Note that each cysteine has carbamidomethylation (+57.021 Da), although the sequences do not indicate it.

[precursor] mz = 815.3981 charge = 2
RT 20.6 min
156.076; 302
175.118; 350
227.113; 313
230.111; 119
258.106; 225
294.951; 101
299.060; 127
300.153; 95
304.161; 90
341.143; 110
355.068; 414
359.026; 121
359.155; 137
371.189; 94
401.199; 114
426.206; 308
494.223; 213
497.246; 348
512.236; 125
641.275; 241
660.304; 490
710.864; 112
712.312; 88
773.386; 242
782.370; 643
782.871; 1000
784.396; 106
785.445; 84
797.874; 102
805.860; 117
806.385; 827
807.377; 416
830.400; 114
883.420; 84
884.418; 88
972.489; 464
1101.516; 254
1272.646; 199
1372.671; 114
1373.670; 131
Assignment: QETK(+42.01)EAQLYAAQAH
Posterior probability: 0.99
Modified residues: acetylation on K4 | Molecular formula: C70H108N20O25 | Error: +1.3 ppm | Cleavages seen: 10 of 13 | Protein: Nuclear autoantigenic sperm protein (NASP, P49321) | Taxon: Homo sapiens | Residues the ladder does not order: Q1-E2, A6-Q7, A11-Q12
Assignments: 156.08 = y1, 227.11 = y2, 230.11 = a2, 258.11 = b2, 300.15 = internal K(+42.01)E, 341.14 = b3-H2O, 359.16 = b3, 371.19 = internal K(+42.01)EA, 401.20 = internal ETK(+42.01), 426.21 = y4, 497.25 = y5, 512.24 = b4-NH3, 641.28 = b5-NH3, 660.30 = y6, 712.31 = b6-NH3, 773.39 = y7, 806.39 = prec-H2O++, 884.42 = y8-NH3, 972.49 = y9, 1101.52 = y10, 1372.67 = y12, 1373.67 = y12 isotope

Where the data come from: The sample was sourced from Homo sapiens. Conditions of this sample: run type: fraction series; strain: Jurkat; material: cell lysate; extract: ubiquitinated peptides (COFRADIC enrichment); method: Q Exactive. Ions fragmented via HCD.